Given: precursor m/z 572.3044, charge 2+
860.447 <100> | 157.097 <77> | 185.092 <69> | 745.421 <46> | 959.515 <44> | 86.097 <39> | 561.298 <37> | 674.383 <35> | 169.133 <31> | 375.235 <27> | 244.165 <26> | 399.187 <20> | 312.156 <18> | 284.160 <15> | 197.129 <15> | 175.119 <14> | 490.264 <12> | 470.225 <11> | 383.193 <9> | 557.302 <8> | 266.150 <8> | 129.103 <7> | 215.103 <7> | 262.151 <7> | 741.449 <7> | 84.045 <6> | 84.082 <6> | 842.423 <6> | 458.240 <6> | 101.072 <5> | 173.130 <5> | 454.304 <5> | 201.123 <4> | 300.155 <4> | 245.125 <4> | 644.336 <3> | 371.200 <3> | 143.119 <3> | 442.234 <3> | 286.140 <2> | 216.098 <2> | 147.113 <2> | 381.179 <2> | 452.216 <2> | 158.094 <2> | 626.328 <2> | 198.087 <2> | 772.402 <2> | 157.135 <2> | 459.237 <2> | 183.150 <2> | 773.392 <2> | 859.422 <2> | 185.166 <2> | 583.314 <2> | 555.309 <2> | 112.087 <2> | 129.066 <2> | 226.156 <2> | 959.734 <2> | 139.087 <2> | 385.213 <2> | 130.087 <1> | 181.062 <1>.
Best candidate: SPVDALADISR (prob. 0.99)
PTMs: none | Chemical formula: C48H82N14O18 | Calculated mass: 1142.5932 Da | Neutral mass: 1142.594 Da | Residues whose order the peaks leave open: S1-P2
Ions assigned:
ion	m/z
imm(L/I)	86.097
imm(R-17)	112.087
a2	157.097
y1-17	158.094
PV-28 internal	169.133
IS-28 internal	173.130
y1	175.119
b2	185.092
PV internal	197.129
IS internal	201.123
VD internal	215.103
y2-17	245.125
y2	262.151
b3-18	266.150
b3	284.160
VDA internal	286.140
DAL internal	300.155
PVD internal	312.156
y3	375.235
b4-18	381.179
PVDA internal	383.193
b4	399.187
b5-18	452.216
b5	470.225
y4	490.264
y5	561.298
b6	583.314
y6	674.383
y7	745.421
y8	860.447
y9	959.515
Likely also present: RVDSVSQSLSSLPIPK, 3+, precursor 571.66. Ions: y1 147.113, y2 244.165, y4 454.304, b5 557.302, b6 644.336, y7 741.449, b8 859.422

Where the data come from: The sample originates from Microbacterium sp. Sample conditions: strain: HG3. Digestion enzyme: trypsin. Measured on Q Exactive HF.